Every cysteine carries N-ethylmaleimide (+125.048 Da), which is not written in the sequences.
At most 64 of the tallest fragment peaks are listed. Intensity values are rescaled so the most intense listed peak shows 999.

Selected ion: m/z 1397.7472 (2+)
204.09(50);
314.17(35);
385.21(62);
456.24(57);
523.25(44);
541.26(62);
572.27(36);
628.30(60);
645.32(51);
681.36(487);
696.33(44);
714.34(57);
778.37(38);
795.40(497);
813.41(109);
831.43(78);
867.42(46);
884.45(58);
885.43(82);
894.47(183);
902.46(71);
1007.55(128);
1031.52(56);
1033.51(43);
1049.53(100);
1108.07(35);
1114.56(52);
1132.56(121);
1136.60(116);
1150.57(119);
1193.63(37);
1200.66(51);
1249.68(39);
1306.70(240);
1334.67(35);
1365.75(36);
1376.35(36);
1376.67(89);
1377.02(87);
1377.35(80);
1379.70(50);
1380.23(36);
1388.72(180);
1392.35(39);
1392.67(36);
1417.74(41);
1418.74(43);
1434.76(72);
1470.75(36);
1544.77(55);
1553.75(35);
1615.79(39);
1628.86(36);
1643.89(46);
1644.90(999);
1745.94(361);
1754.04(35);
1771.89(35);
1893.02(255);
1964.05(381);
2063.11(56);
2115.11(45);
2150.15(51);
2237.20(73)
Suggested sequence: QISGTASSVAFTPLQGLEIVNPQAAER[Label:13C(6)15N(4)]
Match probability: 90%
Formula: C115[13C]6H198N30[15N]4O41
Monoisotopic mass: 2793.4536 Da
Cleavages seen: 18 of 26
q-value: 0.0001
Taxon: Drosophila melanogaster
Observed mass: 2793.480 Da
Annotation: 1644.90 is y15 | 795.40 is y7 | 681.36 is y6 | 1964.05 is y18 | 1745.94 is y16 | 1893.02 is y17 | 1306.70 is y12 | 894.47 is y8 | 1388.72 is p-H2O 2+ | 1007.55 is y9 | 1132.56 is b12-H2O | 1150.57 is b12 | 1136.60 is y10 | 813.41 is b9-H2O | 1049.53 is b11 | 885.43 is b10-NH3 | 831.43 is b9 | 2237.20 is y21 | 1434.76 is y13 | 902.46 is b10 | 541.26 is b6-NH3 | 385.21 is y3 | 628.30 is b7-NH3 | 884.45 is b10-H2O | 714.34 is b8-H2O | 456.24 is y4 | 1031.52 is b11-H2O | 2063.11 is y19 | 2150.15 is y20 | 645.32 is b7 | 1418.74 is y13-NH3 isotope | 1417.74 is y13-NH3 | 1249.68 is y11 | 778.37 is y7-NH3 | 1470.75 is b15-H2O | 314.17 is y2

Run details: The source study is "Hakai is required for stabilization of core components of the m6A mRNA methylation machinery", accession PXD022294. The sample analysed here came from Drosophila melanogaster. Sample conditions: strain: S2R+; material: cells; silac mix: Hakai knockdown (heavy) vs lacZ control knockdown (light), forward. Proteins were digested with trypsin. Peptides were fragmented with HCD and the spectra were recorded on Q Exactive Plus.